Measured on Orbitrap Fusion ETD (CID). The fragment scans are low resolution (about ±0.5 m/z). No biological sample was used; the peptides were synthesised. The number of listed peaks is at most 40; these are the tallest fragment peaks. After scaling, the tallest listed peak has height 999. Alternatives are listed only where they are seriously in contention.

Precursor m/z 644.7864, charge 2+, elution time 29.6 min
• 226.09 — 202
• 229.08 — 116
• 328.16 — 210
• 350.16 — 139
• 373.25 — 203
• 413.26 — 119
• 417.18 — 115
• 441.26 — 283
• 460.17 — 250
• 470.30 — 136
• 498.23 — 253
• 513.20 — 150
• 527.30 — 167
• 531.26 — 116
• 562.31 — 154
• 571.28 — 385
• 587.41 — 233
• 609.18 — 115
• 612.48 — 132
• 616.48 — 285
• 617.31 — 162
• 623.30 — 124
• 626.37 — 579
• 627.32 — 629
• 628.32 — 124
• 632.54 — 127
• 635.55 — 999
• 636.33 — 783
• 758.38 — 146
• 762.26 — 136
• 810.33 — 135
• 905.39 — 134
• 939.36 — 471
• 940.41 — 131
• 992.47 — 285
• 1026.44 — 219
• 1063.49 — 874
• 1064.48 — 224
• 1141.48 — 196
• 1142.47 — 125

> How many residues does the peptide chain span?
11 residues long.

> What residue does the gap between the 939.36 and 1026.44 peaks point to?
The step is 87.08; serine (S) has residue mass 87.03 and matches it.

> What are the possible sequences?
IYHLPDAESDE
Match confidence: 0.99

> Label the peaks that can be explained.
350.16,y3+
470.30,b8++
527.30,b4+
571.28,b10++
635.55,prec-H2O++
762.26,y7+
810.33,b7+
939.36,b8+
940.41,b8+ M+1
1026.44,b9+
1141.48,b10+
1142.47,b10+ M+1